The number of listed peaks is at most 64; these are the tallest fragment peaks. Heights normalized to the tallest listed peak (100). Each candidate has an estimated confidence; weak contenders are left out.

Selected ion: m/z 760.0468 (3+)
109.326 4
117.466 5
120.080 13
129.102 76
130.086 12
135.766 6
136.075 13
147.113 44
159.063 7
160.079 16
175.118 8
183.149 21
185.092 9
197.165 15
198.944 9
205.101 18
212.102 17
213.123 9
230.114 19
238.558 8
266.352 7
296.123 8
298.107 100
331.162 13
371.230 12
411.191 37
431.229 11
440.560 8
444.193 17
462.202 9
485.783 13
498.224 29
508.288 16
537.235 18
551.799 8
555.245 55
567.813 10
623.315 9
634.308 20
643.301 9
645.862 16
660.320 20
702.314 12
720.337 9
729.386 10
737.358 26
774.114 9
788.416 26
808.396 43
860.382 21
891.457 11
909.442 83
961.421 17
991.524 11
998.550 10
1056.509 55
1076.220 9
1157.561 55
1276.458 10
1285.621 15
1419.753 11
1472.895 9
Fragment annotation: y(1) at 147.113, y(2) at 298.107, y(3) at 411.191, y(4) at 498.224, y(5) at 555.245, y(6) at 702.314, y(8) at 860.382, b(3) at 371.230, b(6) at 660.320, b(7) at 788.416, b(9) at 998.550, y(1)-H2O at 129.102, y(1)-NH3 at 130.086, y(5)-H2O at 537.235, y(14)-NH3++ at 737.358, internal SDK at 331.162, internal PIYG at 431.229, imm(F) at 120.080, imm(Y) at 136.075
Proposed sequence: KIESSDKPIYGVTTGFGSLC(triox)K (0.90)
Modifications: trioxidation on C20
Formula: C99H160N24O35S
Monoisotopic mass: 2277.1199 Da
Error: -0.6 ppm
Explained intensity: 45%
Backbone bonds with an ion: 11 of 20
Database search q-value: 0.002
Neutral mass: 2277.119 Da
Residues the ladder does not order: K1-E3, S4-D6, P8-I9, Y10-T13, T14-G15

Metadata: The sample is from Prevotella intermedia ATCC 25611 = DSM 20706. Sample conditions: strain: ATCC 25611; medium: brain-heart infusion and tryptic soy broth with hemin, vitamin K and cysteine; time: 24 h growth. The peptides come from proteins digested with trypsin. The mass spectrometer was Orbitrap Fusion Lumos.